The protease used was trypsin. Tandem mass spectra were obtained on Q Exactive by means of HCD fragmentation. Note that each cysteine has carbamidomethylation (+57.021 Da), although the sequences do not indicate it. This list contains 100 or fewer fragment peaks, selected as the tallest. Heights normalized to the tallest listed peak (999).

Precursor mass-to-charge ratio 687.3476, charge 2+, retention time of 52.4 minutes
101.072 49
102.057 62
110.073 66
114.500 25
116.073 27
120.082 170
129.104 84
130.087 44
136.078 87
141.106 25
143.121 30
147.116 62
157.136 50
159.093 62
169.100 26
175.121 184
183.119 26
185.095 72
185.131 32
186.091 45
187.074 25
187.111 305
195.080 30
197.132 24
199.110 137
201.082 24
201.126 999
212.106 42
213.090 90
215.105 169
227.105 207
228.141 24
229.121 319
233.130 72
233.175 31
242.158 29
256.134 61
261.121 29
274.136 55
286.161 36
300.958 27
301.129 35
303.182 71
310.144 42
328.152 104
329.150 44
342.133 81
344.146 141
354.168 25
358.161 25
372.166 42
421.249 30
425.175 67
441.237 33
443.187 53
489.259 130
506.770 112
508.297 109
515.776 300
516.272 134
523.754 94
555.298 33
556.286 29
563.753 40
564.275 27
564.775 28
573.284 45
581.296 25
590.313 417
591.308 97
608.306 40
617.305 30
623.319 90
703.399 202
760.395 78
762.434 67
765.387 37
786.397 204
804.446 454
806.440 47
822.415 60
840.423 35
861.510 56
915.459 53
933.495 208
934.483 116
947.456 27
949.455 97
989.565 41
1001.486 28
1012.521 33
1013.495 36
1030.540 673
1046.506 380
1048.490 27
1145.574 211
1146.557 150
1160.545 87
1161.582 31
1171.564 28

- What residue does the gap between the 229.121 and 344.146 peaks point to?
  The gap amounts to 115.025; the matching residue is aspartate (D) at residue mass 115.027.

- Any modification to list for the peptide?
  No modification to report.

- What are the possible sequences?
  DIDPETITWQR
Est. probability: 99%

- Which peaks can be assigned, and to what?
  101.072 -> imm. Q, 102.057 -> imm. E, 159.093 -> imm. W, 175.121 -> y1, 185.095 -> internal-DP-CO, 199.110 -> internal-PE-CO, 201.126 -> a2, 213.090 -> internal-DP, 227.105 -> internal-PE, 229.121 -> b2, 303.182 -> y2, 310.144 -> internal-PET-H2O, 328.152 -> internal-PET, 342.133 -> internal-DPE, 344.146 -> b3, 441.237 -> internal-PETI, 489.259 -> y3, 506.770 -> y8-H2O 2+, 515.776 -> y8 2+, 564.775 -> y9-NH3 2+, 573.284 -> y9 2+, 590.313 -> y4, 703.399 -> y5, 804.446 -> y6, 933.495 -> y7, 1030.540 -> y8, 1145.574 -> y9

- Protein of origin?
  C-1-tetrahydrofolate synthase, cytoplasmic (MTHFD1, P11586), residues 522 to 532.

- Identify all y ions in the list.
  y1, y2, y3, y4, y5, y6, y7, y8 and y9.